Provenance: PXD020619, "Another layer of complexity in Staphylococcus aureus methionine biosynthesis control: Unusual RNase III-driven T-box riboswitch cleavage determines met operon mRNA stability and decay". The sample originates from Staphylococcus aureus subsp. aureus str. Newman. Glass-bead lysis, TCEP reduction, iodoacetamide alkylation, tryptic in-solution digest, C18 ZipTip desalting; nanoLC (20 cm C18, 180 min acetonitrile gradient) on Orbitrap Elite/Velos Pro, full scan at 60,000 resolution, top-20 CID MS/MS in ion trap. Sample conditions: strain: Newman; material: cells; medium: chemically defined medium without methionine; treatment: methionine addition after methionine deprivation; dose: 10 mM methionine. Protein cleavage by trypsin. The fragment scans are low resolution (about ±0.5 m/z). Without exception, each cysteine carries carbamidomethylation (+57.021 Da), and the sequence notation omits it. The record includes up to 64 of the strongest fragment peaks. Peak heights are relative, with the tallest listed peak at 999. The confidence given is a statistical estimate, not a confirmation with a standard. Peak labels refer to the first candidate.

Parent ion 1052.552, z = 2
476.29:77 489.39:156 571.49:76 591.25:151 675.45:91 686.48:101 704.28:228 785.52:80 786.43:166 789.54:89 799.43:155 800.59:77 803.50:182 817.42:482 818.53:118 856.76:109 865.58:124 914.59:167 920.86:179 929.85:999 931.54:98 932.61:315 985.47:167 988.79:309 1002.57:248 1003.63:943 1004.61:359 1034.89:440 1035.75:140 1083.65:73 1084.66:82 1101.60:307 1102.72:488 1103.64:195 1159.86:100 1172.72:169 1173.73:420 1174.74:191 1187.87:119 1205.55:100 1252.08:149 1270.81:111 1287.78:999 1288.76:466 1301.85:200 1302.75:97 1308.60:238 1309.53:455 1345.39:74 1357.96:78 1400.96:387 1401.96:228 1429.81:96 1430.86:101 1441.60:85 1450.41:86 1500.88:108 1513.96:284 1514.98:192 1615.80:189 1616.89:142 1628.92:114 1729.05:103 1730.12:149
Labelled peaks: y(4) 489.39; y(6) 675.45; y(7) 803.50; y(8) 932.61; y(9) 1003.63; y(10) 1102.72; y(11) 1173.73; y(12) 1287.78; y(13) 1400.96; y(14) 1513.96; y(15) 1628.92; y(16) 1730.12; y(16)^2+ 865.58; y(17)^2+ 929.85; b(4) 476.29; b(5) 591.25; b(6) 704.28; b(7) 817.42; b(8) 931.54; b(9) 1002.57; b(10) 1101.60; b(11) 1172.72; b(12) 1301.85; b(13) 1429.81; b(14) 1500.88; b(15) 1615.80; b(16) 1729.05; y(7)-18 785.52; y(7)-17 786.43; b(6)-18 686.48; b(7)-18 799.43; b(10)-18 1083.65; a(7) 789.54; y(8)-18 or b(8)-17 914.59; b(10)-17 or y(10)-18 1084.66; b(7) M+1 818.53; y(9) M+1 1004.61; y(10) M+1 1103.64; y(11) M+1 1174.74; y(12) M+1 1288.76; b(12) M+1 1302.75; y(13) M+1 1401.96; b(13) M+1 1430.86; y(14) M+1 1514.98; b(15) M+1 1616.89
Sequence: MN[Deamidated]KTDLINAVAEQADLTKK, 95%
Mods: deamidation on N2
Chemical formula: C89H154N24O32S
Matched intensity: 78%
Backbone bonds with an ion: 15 of 18
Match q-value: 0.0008
Source protein: DNA-binding protein HU (hup, Q99U17)
Location: 1-19
Observed mass: 2103.089 Da
Residues the ladder does not order: M1-N2, T17-K19